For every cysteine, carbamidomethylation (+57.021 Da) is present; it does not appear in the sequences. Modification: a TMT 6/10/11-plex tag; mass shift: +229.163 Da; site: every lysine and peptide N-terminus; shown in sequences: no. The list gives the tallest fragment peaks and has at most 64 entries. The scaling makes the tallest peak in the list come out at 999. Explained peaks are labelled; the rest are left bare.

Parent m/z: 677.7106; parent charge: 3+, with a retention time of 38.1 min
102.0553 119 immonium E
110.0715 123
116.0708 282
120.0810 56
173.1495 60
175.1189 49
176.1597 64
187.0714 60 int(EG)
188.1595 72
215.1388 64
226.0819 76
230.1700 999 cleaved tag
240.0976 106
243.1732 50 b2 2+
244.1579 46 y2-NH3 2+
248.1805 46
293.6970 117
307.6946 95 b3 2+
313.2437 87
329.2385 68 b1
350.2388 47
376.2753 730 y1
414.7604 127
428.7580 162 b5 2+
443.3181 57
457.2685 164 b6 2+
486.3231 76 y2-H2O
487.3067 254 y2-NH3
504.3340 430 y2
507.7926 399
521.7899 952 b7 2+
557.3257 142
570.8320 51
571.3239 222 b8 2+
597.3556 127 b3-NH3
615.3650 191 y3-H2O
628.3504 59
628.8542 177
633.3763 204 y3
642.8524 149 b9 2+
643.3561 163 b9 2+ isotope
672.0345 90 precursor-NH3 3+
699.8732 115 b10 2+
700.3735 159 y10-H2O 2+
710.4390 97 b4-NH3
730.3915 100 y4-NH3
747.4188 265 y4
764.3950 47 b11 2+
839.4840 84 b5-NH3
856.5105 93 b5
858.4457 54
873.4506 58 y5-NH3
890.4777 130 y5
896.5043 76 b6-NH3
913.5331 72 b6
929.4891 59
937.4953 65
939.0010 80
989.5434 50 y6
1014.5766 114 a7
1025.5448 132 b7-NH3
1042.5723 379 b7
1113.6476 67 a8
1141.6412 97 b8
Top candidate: VRELEGEVE(+14.02)NEQK - good
Modified residues: methylation on E9
Chemical formula: C81[13C]8H149N21[15N]2O30
Precursor error: +2.5 ppm
Matched intensity: 75%
Cleavages seen: 11 of 12
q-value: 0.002
Measured neutral mass: 2030.110 Da
Stretches of unproven order: L4-E5

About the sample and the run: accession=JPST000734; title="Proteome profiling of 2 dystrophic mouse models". Organism of origin: Mus musculus. Sample conditions: strain: C57BL/6 background; material: tibialis anterior muscle; health: mixed: healthy and Duchenne muscular dystrophy models; multiplexed genotypes: wild type, mdx, mdx52 (3 mice each); fraction: IEF fraction 52. Digestion enzyme: trypsin. The instrument was Q Exactive, and the fragmentation method was HCD.